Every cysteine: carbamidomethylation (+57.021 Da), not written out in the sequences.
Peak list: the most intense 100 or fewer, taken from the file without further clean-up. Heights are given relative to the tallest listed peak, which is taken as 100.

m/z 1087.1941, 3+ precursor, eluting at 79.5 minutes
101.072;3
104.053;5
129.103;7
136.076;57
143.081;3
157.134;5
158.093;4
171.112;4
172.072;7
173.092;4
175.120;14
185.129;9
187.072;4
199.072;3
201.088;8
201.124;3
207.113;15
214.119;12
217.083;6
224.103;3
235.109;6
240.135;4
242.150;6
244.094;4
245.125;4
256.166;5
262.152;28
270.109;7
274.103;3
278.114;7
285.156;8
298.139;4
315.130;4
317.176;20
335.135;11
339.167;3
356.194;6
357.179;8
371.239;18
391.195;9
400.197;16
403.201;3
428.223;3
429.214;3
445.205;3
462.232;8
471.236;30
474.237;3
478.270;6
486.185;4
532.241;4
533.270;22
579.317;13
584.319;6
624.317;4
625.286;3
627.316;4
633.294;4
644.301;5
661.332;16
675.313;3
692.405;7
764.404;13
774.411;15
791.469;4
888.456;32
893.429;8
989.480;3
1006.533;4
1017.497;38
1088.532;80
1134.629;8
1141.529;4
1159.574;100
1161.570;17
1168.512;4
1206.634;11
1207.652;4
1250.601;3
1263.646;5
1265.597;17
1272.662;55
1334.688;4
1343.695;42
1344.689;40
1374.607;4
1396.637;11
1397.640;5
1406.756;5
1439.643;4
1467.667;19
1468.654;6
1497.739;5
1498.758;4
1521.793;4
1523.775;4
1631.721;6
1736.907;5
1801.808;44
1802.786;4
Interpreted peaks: {"478.27": "y4", "579.32": "y5", "692.41": "y6", "791.47": "y7", "1134.63": "y11", "1263.65": "y12", "1334.69": "y13", "214.12": "b2", "400.20": "b3", "471.24": "b4", "584.32": "b5", "129.10": "y1-H2O", "624.32": "b6-NH3", "1168.51": "b11-NH3", "101.07": "Q immonium", "104.05": "M immonium", "136.08": "Y immonium"}
First choice: NVWAIGVDSDQYEDGIYAEGQSAVLTSMIK
Match probability: 90%
Alternatives: none
Chemical formula: C143H219N35O50S
Calculated mass: 3258.5391 Da
Precursor error: +6.6 ppm
Explained intensity: 17%
Bond coverage: 11 of 29
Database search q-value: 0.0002
Neutral mass: 3258.560 Da
Residues the ladder does not order: N1-V2, G6-Y17, G20-A23, S27-K30
Further peaks fit a co-eluting peptide: ADLGAYQNRFEMAYNGIAIAAENLQAAESR (3+), giving y1 175.12, b2 187.07, y2 262.15, b4 357.18, y3 391.20, y4 462.23, y5 533.27, y7 774.41, y8 888.46, b9 989.48, y9 1017.50, y10 1088.53, y11 1159.57, b11 1265.60, y12 1272.66, y13 1343.70, b12 1396.64, b13 1467.67

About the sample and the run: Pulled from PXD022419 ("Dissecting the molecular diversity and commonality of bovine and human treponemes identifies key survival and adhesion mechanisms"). Conditions of this sample: material: cell pellet. Cleavage enzyme: trypsin. MS instrument: Q Exactive.